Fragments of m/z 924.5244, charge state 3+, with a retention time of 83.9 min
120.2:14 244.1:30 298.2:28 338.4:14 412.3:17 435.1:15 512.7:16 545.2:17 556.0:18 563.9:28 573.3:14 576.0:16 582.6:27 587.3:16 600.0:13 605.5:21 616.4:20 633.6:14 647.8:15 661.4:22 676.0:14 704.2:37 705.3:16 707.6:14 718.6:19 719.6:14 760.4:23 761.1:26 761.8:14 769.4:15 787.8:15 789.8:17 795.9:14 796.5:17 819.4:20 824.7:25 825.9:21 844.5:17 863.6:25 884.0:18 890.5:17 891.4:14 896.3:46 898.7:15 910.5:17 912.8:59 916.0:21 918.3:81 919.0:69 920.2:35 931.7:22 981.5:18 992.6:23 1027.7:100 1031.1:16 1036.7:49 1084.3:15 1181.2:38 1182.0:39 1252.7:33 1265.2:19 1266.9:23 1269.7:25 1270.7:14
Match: LALIGHLAGAPLAAHLAAEAAQEGLPAPK
Est. probability: 99%
PTMs: none; Chemical formula: C126H207N35O35; Share of listed intensity explained: 36%; Backbone bonds with an ion: 14 of 28; From protein: Alpha/beta hydrolase (TK0001_2256, A0A2N9AND5); Neutral mass: 2770.551 Da; Order not fixed by the main ion series: L1-L3, I4-H6, A8-A13, A21-Q22, E23-L25, P26-A27, P28-K29
Fragment ions:
244.1 → y2
298.2 → b3
412.3 → y4
556.0 → y11²⁺
587.3 → b6-H2O
600.0 → b13²⁺
605.5 → b6
704.2 → b15²⁺
718.6 → b7
760.4 → b16²⁺
795.9 → b17²⁺
896.3 → b19²⁺
910.5 → y9
931.7 → b20²⁺
981.5 → y10
1027.7 → y22²⁺
1031.1 → b22²⁺
1084.3 → y23²⁺
1252.7 → y13
1265.2 → b27²⁺
1269.7 → b14
1270.7 → b14+i

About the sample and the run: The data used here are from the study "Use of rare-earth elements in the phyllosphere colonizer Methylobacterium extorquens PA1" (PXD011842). The biological material was derived from Methylorubrum extorquens PA1. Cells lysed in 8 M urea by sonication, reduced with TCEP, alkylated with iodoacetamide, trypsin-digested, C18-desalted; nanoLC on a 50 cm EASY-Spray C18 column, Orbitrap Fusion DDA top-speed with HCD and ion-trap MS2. Sample details: strain: PA1; material: bacterial cells; setting: in planta (Arabidopsis thaliana phyllosphere). Protein cleavage by trypsin. Acquired on Orbitrap Fusion with HCD. Fragments were measured at unit resolution, so match them within 0.5 m/z.